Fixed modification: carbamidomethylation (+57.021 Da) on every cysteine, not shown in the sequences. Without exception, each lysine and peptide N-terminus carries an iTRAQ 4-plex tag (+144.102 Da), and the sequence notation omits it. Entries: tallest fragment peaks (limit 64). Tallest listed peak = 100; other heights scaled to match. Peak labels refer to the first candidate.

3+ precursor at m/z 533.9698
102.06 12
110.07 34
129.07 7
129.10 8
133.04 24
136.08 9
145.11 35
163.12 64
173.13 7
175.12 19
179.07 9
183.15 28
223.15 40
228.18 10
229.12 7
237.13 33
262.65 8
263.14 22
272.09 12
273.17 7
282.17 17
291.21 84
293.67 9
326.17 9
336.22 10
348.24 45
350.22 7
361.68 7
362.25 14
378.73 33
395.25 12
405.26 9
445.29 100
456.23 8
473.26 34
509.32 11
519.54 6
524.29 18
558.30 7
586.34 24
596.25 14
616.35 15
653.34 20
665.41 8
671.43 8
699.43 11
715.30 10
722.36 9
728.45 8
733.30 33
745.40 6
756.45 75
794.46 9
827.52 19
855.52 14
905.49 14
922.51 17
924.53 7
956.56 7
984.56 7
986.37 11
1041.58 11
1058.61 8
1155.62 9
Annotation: 291.21 = y1 +K, 348.24 = y2 +G, 445.29 = y3 +P, 223.15 = y3^2+, 616.35 = y5 +GN, 745.40 = y6 +E, 473.26 = b3 +RGD, 237.13 = b3^2+, 586.34 = b4 +I, 293.67 = b4^2+, 699.43 = b5 +I, 350.22 = b5^2+, 756.45 = b6 +G, 378.73 = b6^2+, 855.52 = b7 +V, 984.56 = b8 +E, 1041.58 = b9 +G, 1155.62 = b10 +N, 456.23 = b3-NH3, 671.43 = a5, 728.45 = a6, 827.52 = a7, 956.56 = a8, 229.12 = int DI, 102.06 = E immonium, 145.11 = cleaved tag
Proposed sequence: RGDIIGVEGNPGK
Estimated confidence: 0.90
Close rivals: none in contention
Modifications: only the fixed ones
Monoisotopic mass: 1598.8984 Da
Matched intensity: 55%
Bond coverage: 10 of 12
Protein: Lysine--tRNA ligase (Kars1, Q99MN1)
Protein positions: 176-188
Neutral mass: 1598.888 Da
Stretches of unproven order: R1-D3

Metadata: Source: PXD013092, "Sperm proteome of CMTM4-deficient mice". Biological source: Mus musculus. Conditions of this sample: material: sperm; itraq mix: Cmtm4 knockout and wild type. The peptides come from proteins digested with trypsin. Run on Q Exactive.